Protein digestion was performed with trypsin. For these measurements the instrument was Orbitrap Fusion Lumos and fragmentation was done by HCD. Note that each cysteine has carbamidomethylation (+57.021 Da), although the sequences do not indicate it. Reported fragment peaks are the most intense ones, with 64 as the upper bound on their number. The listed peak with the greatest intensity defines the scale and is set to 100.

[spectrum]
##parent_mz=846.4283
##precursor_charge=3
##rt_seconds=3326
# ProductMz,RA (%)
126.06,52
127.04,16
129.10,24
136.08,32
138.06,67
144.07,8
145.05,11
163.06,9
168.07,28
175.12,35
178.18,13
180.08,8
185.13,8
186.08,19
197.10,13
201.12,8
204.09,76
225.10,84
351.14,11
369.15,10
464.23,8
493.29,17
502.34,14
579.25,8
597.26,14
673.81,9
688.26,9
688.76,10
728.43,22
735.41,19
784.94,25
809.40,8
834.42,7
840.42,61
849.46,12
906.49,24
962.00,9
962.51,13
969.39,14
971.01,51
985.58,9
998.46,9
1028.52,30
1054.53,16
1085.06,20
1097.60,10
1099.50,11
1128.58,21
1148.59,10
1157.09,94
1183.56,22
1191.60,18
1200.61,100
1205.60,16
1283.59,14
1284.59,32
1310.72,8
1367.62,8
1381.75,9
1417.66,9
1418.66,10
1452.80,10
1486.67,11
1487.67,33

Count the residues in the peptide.
Peptide length = 23 residues.

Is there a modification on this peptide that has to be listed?
No, nothing to report.

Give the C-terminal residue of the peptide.
Arginine (R)

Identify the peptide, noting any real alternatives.
#1 HSGSLDENEVAANVETRPELITR, 99%

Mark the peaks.
175.12 = y1 | 502.34 = y4 | 728.43 = y6 | 985.58 = y8 | 493.29 = y8²⁺ | 735.41 = y13²⁺ | 784.94 = y14²⁺ | 849.46 = y15²⁺ | 906.49 = y16²⁺ | 971.01 = y17²⁺ | 1028.52 = y18²⁺ | 1085.06 = y19²⁺ | 1128.58 = y20²⁺ | 1157.09 = y21²⁺ | 1200.61 = y22²⁺ | 225.10 = b2 | 369.15 = b4 | 597.26 = b6 | 969.39 = b9 | 1097.60 = y9-NH3 | 1310.72 = y11-NH3 | 1381.75 = y12-NH3 | 1452.80 = y13-NH3 | 962.00 = y17-H2O²⁺ | 1148.59 = y21-NH3²⁺ | 1191.60 = y22-H2O²⁺ | 351.14 = b4-H2O | 464.23 = b5-H2O | 579.25 = b6-H2O | 197.10 = a2 | 840.42 = precursor-H2O³⁺ | 201.12 = internal-SL | 962.51 = y17-H2O²⁺+i

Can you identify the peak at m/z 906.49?
That's y16²⁺ at m/z 906.49, in other words the last 16 residues (NEVAANVETRPELITR), charge 2+.

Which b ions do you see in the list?
b2, b4, b6 and b9.

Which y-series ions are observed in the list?
y1, y4, y6, y8, y13, y14, y15, y16, y17, y18, y19, y20, y21 and y22.

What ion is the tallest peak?
The signal at m/z 1200.61 corresponds to y22²⁺, namely the last 22 residues (SGSLDENEVAANVETRPELITR), charge 2+.